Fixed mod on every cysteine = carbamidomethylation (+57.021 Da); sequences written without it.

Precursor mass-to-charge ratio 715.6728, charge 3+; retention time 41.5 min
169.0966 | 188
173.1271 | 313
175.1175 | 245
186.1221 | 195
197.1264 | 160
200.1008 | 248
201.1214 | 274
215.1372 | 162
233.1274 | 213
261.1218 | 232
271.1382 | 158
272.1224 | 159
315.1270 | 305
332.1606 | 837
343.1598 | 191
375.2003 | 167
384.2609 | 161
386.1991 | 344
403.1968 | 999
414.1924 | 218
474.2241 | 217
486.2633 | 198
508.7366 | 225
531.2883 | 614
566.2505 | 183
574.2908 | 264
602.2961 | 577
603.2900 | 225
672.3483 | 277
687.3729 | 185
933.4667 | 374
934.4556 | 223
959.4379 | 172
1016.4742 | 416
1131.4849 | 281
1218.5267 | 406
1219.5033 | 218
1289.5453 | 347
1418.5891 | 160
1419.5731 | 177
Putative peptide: AADGVITVEASN[Deamidated]GGETTSHTAR (0.90)
Formula: C86H141N27O37
Cleavages seen: 10 of 21
Protein: Dihydrolipoyl dehydrogenase (lpdA2, Q1LFJ3)
Location: 249-270
Protein's organism: Cupriavidus metallidurans
Observed mass: 2143.997 Da
Residues whose order the peaks leave open: A1-G4, I6-V8, G14-T16, T17-A21
Assignments:
175.12,y1
272.12,internal-DGV
315.13,b4
343.16,internal-ADGV
386.20,a5
414.19,b5
508.74,y10 2+
566.25,y11 2+
672.35,y6
959.44,y9
1016.47,y10
1131.48,y11
1218.53,y12
1289.55,y13
1418.59,y14

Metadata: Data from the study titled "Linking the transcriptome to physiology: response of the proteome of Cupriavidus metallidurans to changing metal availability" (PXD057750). This one is from Cupriavidus metallidurans CH34. Sample conditions: medium: Tris-buffered mineral salt medium with sodium gluconate. Proteolysis: trypsin. Measured on Orbitrap Exploris 480 (HCD).